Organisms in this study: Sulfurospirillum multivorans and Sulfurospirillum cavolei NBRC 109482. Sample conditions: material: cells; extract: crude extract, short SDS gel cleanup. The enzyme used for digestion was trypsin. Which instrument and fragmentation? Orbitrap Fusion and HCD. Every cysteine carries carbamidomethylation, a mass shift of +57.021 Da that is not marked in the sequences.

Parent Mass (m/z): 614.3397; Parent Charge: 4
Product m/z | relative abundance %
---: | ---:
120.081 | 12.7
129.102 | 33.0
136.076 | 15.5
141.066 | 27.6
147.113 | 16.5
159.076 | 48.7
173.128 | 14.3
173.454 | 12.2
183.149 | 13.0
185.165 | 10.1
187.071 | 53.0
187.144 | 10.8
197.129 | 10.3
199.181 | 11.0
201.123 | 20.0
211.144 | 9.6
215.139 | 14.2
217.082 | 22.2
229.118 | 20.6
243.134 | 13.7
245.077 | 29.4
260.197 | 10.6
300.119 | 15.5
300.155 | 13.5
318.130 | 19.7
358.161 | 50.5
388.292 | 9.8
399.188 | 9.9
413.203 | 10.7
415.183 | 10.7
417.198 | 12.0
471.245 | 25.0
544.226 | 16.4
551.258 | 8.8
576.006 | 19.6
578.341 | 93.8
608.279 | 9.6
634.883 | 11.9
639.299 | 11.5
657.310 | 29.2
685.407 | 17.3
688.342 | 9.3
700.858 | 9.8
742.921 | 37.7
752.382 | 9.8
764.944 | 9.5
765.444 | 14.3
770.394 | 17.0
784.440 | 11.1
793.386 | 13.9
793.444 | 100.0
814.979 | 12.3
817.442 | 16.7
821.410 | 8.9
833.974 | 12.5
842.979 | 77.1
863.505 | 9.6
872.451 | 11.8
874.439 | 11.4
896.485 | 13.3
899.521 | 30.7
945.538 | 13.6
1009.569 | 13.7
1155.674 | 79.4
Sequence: GELDELIVTDTIPLKEANDKIK
Posterior probability: 0.99
Chemical formula: C108H184N26O38 | Mass error: +1.3 ppm | From protein: Ribose-phosphate pyrophosphokinase (prs, A0AA86AJZ7) | Residues: 262-283 | Stretches of unproven order: G1-E2, P13-L14, E16-D19
Peak assignments: 129.102 y1-H2O+, 147.113 y1+, 159.076 a2+, 173.128 int. VT-CO, 183.149 int. IP-CO, 187.071 b2+, 187.144 int. TI-CO, 197.129 int. TI-H2O, 201.123 int. VT, 211.144 int. IP, 215.139 int. TI, 217.082 int. TD, 229.118 int. LD, 243.134 int. EL, 245.077 int. DE, 260.197 y2+, 300.119 int. TDT-H2O, 300.155 b3+, 318.130 int. TDT, 358.161 int. ELD, 388.292 y3+, 415.183 b4+, 417.198 int. VTDT, 471.245 int. LDEL, 544.226 b5+, 578.341 y10++, 634.883 y11++, 639.299 b6-H2O+, 657.310 b6+, 685.407 y12++, 742.921 y13++, 752.382 b7-H2O+, 770.394 b7+, 784.440 y14-H2O++, 793.444 y14++, 817.442 y7+, 833.974 y15-H2O++, 842.979 y15++, 899.521 y16++, 945.538 y8+, 1155.674 y10+